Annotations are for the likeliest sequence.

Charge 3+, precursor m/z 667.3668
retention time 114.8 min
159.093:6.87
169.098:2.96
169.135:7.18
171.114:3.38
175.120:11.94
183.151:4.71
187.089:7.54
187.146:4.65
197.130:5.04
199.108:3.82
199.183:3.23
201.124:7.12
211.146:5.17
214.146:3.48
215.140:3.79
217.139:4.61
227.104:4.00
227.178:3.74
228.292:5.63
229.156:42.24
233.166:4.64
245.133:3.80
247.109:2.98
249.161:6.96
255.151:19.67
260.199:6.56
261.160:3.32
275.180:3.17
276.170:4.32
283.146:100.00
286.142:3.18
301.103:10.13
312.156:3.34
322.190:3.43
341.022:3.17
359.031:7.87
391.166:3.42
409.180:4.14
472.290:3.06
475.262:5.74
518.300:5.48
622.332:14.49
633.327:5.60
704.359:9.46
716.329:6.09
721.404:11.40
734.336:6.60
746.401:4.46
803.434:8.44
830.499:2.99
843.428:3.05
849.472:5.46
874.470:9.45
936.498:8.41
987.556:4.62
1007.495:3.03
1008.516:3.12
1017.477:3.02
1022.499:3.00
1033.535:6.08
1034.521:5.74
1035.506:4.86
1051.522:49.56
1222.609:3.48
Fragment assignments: 175.120: y(1), 276.170: y(2), 518.300: y(4), 633.327: y(5), 704.359: y(6), 803.434: y(7), 874.470: y(8), 987.556: y(9), 245.133: b(2), 843.428: b(8), 217.139: a(2)
Candidate peptides:
* LMAEIAVDAVLAVADLETR: 0.90
Elemental formula: C87H150N22O29S | Monoisotopic mass: 1999.0660 Da | Precursor error: +6.3 ppm | Backbone bonds with an ion: 10 of 18 | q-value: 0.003 | Species: Bombyx mori | Order not fixed by the main ion series: L1-M2, A3-D8, A9-V10, L16-E17

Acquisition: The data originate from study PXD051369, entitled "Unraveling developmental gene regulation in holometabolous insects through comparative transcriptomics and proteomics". The sample is from Bombyx mori. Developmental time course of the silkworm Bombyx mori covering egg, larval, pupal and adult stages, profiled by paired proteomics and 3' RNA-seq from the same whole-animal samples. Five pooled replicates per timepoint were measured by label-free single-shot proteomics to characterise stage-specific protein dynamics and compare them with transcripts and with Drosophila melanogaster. The sample: material: whole animal; time: egg, freshly laid (white); stage: egg. The digesting enzyme was trypsin. Instrument used: Orbitrap Exploris 480. Fragmentation used: HCD.